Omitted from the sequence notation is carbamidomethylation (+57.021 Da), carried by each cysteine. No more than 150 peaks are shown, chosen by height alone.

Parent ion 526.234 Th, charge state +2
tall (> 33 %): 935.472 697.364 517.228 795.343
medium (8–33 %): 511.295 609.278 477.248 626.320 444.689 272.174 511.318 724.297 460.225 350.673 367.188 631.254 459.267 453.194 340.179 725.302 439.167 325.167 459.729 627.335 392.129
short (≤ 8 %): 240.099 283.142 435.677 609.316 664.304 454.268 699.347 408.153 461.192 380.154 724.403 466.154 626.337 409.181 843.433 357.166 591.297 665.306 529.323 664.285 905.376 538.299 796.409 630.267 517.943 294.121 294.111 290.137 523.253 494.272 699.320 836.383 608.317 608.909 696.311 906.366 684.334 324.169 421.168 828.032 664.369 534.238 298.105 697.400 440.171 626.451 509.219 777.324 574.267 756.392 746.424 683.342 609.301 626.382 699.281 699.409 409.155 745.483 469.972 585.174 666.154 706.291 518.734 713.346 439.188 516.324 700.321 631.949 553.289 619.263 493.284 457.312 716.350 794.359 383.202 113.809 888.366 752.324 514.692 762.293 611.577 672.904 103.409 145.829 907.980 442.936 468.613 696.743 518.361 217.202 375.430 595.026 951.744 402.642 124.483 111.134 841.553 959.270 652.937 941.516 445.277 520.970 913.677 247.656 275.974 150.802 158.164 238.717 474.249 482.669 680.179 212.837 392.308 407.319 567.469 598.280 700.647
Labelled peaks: 697.364 is y7-H3PO4 | 517.228 is p-H2O²⁺ | 795.343 is y7 | 511.295 is y5-H3PO4 | 609.278 is y5 | 477.248 is p-H3PO4²⁺ | 626.320 is y6-H3PO4 | 272.174 is y2 | 724.297 is y6 | 453.194 is y8-H2O²⁺ | 725.302 is y6 iso1 | 439.167 is y3 | 240.099 is b2-NH3 | 454.268 is y4-H3PO4 | 905.376 is y8-H2O | 906.366 is y8-NH3 | 421.168 is y3-H2O | 534.238 is y4-H2O | 440.171 is y3 iso1 | 777.324 is y7-H2O | 706.291 is y6-H2O | 762.293 is b7-H2O
Best hit: QQADGLS[Phospho]PR
Estimated probability: 0.99
Monoisotopic mass: 1050.4495 Da; Cleavages seen: 5 of 8; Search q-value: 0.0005; Measured neutral mass: 1050.453 Da

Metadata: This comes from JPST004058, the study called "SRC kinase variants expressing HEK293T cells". Species: Homo sapiens. The sample: strain: HEK293T; material: cell lysate; extract: TiO2 phosphopeptide enrichment. The proteins underwent trypsin digestion.